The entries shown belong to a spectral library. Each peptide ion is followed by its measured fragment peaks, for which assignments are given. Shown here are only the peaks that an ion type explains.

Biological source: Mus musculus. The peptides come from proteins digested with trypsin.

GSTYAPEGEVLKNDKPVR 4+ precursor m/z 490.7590
(102.055,18) "imm(E)"
(117.066,13) "a2"
(136.076,66) "imm(Y)"
(175.119,39) "y1"
(228.098,16) "b3-H2O"
(364.705,10) "y6++"
(371.241,45) "y3"
(413.167,11) "int PEGE"
(428.753,12) "y7++"
(485.296,16) "y8++"
(494.275,100) "y13+++"
(499.335,29) "y4"
(517.954,16) "y14+++"
(534.833,17) "y9++"
(627.861,55) "y11++"
(683.376,11) "y12-H2O++"
(683.873,13) "y12-NH3++"
(692.383,36) "y12++"
(728.404,26) "y6"
(740.909,51) "y13++"
(776.421,12) "y14++"
(856.500,15) "y7"
Est. probability: 0.99

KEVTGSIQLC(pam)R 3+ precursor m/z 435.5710
(101.071,21) "imm(Q)"
(158.092,5) "y1-NH3"
(173.128,7) "int VT-CO"
(175.119,59) "y1"
(201.123,8) "int VT"
(231.628,4) "y3++"
(240.134,8) "b2-H2O"
(242.150,5) "int IQ"
(258.145,6) "b2"
(332.138,14) "y2-NH3"
(345.176,8) "int VTGS"
(349.164,36) "y2"
(357.215,8) "b3"
(440.252,4) "b4-H2O"
(445.224,4) "y3-NH3"
(458.259,5) "b4"
(462.249,92) "y3"
(497.271,4) "b5-H2O"
(515.283,12) "b5"
(572.300,11) "y4-H2O"
(573.281,61) "y4-NH3"
(584.304,42) "b6-H2O"
(590.308,100) "y4"
(602.314,68) "b6"
(697.386,9) "b7-H2O"
(703.390,5) "y5"
(715.397,15) "b7"
(843.455,4) "b8"
Est. probability: 0.90